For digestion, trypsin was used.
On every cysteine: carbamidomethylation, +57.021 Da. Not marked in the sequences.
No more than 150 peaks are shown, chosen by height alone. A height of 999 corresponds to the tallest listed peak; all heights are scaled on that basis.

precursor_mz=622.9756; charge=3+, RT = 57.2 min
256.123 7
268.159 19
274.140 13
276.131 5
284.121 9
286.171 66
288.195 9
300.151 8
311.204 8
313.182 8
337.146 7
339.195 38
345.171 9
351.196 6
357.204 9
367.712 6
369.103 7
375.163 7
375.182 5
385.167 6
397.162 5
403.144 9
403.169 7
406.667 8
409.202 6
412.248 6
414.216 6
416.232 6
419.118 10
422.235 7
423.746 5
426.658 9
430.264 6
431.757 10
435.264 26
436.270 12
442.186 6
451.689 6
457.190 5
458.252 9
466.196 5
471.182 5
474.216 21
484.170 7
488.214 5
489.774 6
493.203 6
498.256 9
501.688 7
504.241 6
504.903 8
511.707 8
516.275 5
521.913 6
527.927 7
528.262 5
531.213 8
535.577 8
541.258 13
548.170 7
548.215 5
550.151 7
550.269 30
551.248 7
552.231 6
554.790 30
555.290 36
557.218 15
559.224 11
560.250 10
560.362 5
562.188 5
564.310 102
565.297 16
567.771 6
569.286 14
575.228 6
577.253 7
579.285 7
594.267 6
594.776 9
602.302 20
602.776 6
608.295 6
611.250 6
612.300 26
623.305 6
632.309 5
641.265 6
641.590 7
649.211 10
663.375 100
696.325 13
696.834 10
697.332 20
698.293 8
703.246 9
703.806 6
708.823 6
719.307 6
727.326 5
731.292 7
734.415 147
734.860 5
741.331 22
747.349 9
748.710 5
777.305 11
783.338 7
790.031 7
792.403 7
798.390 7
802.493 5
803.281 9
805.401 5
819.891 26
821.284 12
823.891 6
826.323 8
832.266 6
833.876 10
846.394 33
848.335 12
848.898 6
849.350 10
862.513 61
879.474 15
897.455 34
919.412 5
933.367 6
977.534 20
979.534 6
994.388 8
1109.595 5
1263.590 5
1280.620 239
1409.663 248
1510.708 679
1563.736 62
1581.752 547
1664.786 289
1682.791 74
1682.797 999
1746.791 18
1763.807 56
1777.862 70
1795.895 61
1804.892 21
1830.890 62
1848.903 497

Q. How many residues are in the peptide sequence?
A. It contains 17 residues.

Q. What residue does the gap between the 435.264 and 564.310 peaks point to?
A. Difference 129.046, in line with glutamate (E) (residue mass 129.043).

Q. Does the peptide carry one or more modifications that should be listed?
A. No reportable modification.

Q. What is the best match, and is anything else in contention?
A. ALTATEGDMDKAVEFLR (confident, 99%)

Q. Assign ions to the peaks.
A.
274.140 internal-TAT
286.171 b3
300.151 internal-AVE
339.195 b4-H2O
367.712 y6²⁺
403.144 internal-TEGD
419.118 internal-GDMD
430.264 a5
431.757 y7²⁺
435.264 y3
436.270 y3 13C
458.252 b5
554.790 y9²⁺
555.290 y9²⁺ 13C
564.310 y4
569.286 b6-H2O
594.267 b12-NH3²⁺
602.776 b12²⁺
612.300 y10²⁺
632.309 y11-NH3²⁺
663.375 y5
696.325 y12-H2O²⁺
734.415 y6
741.331 b8-H2O
747.349 y13-NH3²⁺
862.513 y7
977.534 y8
1263.590 y11-NH3
1280.620 y11
1409.663 y12
1510.708 y13
1563.736 y14-H2O
1581.752 y14
1664.786 y15-H2O
1682.797 y15
1777.862 y16-H2O
1795.895 y16